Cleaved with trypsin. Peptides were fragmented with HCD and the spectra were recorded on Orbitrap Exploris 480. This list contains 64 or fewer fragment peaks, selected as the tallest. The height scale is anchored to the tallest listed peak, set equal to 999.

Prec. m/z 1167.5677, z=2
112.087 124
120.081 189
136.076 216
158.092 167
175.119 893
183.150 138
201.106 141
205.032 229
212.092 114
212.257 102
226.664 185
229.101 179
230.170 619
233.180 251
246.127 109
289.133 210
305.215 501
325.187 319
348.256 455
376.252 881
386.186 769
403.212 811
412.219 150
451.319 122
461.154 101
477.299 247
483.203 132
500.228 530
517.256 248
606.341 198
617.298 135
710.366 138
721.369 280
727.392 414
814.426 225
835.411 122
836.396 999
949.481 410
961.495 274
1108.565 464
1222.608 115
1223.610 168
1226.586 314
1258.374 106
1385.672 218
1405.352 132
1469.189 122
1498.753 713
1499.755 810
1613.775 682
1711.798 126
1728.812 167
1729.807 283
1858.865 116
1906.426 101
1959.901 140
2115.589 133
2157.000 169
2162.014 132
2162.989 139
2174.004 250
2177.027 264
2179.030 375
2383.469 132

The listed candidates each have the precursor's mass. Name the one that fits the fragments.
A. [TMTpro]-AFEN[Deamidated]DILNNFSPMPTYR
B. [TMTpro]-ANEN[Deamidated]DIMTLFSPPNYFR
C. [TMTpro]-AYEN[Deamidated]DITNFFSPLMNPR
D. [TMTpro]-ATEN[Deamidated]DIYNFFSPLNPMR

Candidate D. Matched b and y fragment ions: 5 for A, 2 for B, 9 for C and 19 for D.

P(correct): 0.99
Fragment assignments:
- y(1)+, 175.12
- y(3)+, 403.21
- y(4)+, 517.26
- y(6)+, 727.39
- y(7)+, 814.43
- y(8)+, 961.50
- y(9)+, 1108.57
- y(10)+, 1222.61
- y(11)+, 1385.67
- y(12)+, 1498.75
- y(13)+, 1613.78
- y(14)+, 1728.81
- b(1)+, 376.25
- b(2)+, 477.30
- b(3)+, 606.34
- b(4)+, 721.37
- b(5)+, 836.40
- b(6)+, 949.48
- b(8)+, 1226.59
- y(1)-NH3+, 158.09
- y(2)-NH3+, 289.13
- y(3)-NH3+, 386.19
- y(4)-NH3+, 500.23
- y(6)-NH3+, 710.37
- a(1)+, 348.26
- internal PM-CO, 201.11
- internal PM, 229.10
- internal PLN, 325.19
- internal SPLN, 412.22
- internal TEN[Deamidated]D, 461.15
- R-NH3 immonium, 112.09
- F immonium, 120.08
- Y immonium, 136.08
- whole tag, 305.22
- y(10)+ iso1, 1223.61
- y(12)+ iso1, 1499.76
- y(14)+ iso1, 1729.81